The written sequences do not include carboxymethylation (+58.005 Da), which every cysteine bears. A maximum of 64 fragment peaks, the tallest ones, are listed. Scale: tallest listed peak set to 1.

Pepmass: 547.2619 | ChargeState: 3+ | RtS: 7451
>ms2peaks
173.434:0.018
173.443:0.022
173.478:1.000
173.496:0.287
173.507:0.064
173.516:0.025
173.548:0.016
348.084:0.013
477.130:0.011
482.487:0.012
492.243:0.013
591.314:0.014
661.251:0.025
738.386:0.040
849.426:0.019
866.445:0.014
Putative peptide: CGEEIAIQFVDMVK
Confidence: 90%
Competing matches: none close
Formula: C71H114N16O24S2
Theoretical neutral mass: 1638.7633 Da
Error: +0.3 ppm
Share of listed intensity explained: 9%
Bonds covered: 7 of 13
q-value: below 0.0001
Observed mass: 1638.764 Da
Assignments: 738.386 is y6 | 661.251 is b6 | 849.426 is y7-NH3 | 866.445 is y7 | 591.314 is y5 | 492.243 is y4 | 348.084 is b3 | 477.130 is b4

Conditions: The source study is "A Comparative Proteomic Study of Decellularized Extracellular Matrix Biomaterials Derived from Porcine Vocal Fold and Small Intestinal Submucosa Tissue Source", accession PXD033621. The sample was prepared from Sus scrofa. The sample: material: vocal fold; treatment: native (not decellularized). Digestion protease: trypsin. Instrument for these spectra: Orbitrap Fusion.